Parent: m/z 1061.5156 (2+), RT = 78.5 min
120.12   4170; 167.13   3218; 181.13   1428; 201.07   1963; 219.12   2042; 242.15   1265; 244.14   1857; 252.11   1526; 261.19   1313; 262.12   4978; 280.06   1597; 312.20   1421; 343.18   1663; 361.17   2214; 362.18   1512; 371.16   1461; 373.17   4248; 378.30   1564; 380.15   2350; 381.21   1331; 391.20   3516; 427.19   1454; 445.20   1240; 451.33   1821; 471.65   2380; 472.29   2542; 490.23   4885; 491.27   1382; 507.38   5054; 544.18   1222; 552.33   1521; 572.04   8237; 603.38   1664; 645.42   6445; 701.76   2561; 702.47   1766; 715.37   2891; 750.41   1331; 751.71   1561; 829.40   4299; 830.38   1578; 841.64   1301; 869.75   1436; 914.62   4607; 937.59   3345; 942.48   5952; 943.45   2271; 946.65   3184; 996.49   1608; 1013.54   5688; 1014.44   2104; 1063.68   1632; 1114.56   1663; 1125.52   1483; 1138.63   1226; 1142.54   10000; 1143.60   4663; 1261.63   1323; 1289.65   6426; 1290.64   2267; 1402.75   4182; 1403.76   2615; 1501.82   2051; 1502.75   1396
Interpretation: H[Carbamidomethyl]GQATYNLAEFLVENM[Oxidation]VL
Est. probability: 55%
Not ruled out: [Carbamidomethyl]-HGQATYNLAEFLVENM[Oxidation]VL, probability 15%
The site of the modification is ambiguous.
Observed mass: 2121.017 Da
Matched peaks for the first candidate: 120.12 (Imm-F), 167.13 (a1), 252.11 (b2), 378.30 (y3), 380.15 (b3), 451.33 (b4), 507.38 (b9(2+)), 552.33 (b5), 572.04 (b10(2+)), 603.38 (y5-18), 645.42 (b11(2+)), 715.37 (b6), 829.40 (b7), 830.38 (b7 13C), 942.48 (b8), 943.45 (b8 13C), 946.65 (b16(2+)), 996.49 (b9-17), 1013.54 (b9), 1014.44 (b9 13C), 1114.56 (a10), 1125.52 (b10-17), 1142.54 (b10), 1143.60 (b10 13C), 1261.63 (a11), 1289.65 (b11), 1290.64 (b11 13C), 1402.75 (b12), 1403.76 (b12 13C), 1501.82 (b13), 1502.75 (b13 13C)

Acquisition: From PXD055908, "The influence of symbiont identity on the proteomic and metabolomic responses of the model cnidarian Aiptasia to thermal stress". The sample was sourced from Exaiptasia diaphana. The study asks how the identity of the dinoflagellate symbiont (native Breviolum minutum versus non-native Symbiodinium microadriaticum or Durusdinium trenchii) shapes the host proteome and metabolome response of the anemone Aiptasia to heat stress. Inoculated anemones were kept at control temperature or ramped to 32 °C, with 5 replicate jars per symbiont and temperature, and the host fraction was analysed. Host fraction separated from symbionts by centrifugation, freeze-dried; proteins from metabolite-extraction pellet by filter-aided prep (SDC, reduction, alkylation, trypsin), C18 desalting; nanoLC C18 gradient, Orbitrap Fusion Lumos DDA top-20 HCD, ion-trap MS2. Conditions of this sample: material: host tissue fraction (symbionts removed). Digestion enzyme: trypsin. MS/MS on Orbitrap Fusion Lumos, fragmentation by HCD. Fragment masses are of low resolution, good to about 0.5 m/z.